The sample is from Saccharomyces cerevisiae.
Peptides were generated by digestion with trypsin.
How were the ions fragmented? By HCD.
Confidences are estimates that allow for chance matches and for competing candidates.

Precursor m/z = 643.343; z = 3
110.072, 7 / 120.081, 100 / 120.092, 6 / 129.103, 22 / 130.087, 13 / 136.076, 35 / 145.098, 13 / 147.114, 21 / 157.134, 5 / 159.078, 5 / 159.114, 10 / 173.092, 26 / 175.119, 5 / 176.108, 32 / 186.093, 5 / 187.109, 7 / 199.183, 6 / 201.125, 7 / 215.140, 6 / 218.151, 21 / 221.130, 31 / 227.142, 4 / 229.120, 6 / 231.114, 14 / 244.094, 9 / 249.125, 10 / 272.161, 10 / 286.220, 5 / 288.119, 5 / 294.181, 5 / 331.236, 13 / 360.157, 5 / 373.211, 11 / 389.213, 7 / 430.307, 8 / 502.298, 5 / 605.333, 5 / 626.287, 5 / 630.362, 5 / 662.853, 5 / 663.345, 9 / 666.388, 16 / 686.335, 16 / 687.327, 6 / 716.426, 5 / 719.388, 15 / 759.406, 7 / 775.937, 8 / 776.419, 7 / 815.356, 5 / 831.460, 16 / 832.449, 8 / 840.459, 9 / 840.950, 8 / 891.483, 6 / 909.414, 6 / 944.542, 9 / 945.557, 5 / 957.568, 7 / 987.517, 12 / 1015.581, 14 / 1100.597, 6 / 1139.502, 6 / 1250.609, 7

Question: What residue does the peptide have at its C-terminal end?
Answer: Residue: lysine (K).

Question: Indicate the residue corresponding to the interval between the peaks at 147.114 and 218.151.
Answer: Delta = 71.037; match: alanine (A) (residue mass 71.037).

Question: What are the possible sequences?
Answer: FTELLDDHEDAIVVLAK
Posterior probability: 99%

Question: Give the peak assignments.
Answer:
imm. F	120.081
a2	221.130
y1-H2O	129.103
y2	218.151
y1	147.114
y15-H2O 2+	831.460
y13 2+	719.388
b2-H2O	231.114
y1-NH3	130.087
y3	331.236
b2	249.125
y15 2+	840.459
y4	430.307
y14 2+	775.937
imm. H	110.072
y2-NH3	201.125
y9	957.568
int(LD)	229.120
y12 2+	662.853
b3-H2O	360.157
y11 2+	605.333

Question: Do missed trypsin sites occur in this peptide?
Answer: No, none.

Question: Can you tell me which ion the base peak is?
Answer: Identity of m/z 120.081: imm. F - the immonium ion of phenylalanine.